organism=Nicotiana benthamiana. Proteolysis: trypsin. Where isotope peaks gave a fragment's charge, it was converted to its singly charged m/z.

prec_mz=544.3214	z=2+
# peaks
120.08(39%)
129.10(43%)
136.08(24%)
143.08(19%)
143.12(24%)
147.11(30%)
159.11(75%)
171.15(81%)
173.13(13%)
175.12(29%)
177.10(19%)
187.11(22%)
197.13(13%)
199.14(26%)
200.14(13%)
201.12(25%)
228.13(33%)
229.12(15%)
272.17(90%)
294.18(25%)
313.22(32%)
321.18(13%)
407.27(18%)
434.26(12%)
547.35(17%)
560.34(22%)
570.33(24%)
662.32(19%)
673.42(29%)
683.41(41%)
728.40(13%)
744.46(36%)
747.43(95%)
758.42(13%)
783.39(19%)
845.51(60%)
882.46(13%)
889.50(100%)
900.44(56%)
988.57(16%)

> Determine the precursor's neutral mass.
With 1.00728 as the proton mass, (m/z − 1.00728) × 2 = 1086.628 Da.

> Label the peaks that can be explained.
129.10,y1-H2O
147.11,y1
171.15,a2
199.14,b2
321.18,y3
434.26,y4
547.35,y5
889.50,y8
988.57,y9

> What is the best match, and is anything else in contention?
VVNDILLSSK
How sure: very high, 99%
Alternatives: n/a

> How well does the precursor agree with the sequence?
By calculation the m/z is 544.3215, which means an error of -0.2 ppm.

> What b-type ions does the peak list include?
b2.